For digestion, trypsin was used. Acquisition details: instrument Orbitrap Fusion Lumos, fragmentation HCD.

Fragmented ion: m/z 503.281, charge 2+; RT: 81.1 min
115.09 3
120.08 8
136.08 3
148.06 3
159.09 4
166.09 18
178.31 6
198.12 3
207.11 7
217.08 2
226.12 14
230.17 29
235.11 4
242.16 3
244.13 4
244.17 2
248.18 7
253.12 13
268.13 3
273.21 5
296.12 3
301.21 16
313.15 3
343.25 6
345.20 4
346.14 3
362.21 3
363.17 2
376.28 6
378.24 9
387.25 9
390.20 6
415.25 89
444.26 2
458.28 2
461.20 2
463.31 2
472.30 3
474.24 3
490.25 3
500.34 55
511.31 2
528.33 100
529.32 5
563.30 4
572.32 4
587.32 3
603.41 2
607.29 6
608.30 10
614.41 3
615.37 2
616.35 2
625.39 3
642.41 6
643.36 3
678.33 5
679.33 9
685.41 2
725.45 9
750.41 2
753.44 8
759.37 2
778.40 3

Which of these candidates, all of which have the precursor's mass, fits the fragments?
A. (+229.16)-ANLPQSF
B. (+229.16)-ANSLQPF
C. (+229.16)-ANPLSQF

(+229.16)-ANLPQSF, candidate A.

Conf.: 98%
Ions assigned:
  166.09 y1
  253.12 y2
  301.21 b1
  415.25 b2
  528.33 b3
  625.39 b4
  753.44 b5
  235.11 y2-18
  363.17 y3-18
  461.20 y4-17
  511.31 b3-17
  273.21 a1
  387.25 a2
  500.34 a3
  725.45 a5
  198.12 int PQ-28
  226.12 int PQ
  313.15 int PQS
  120.08 immonium F
  230.17 intact tag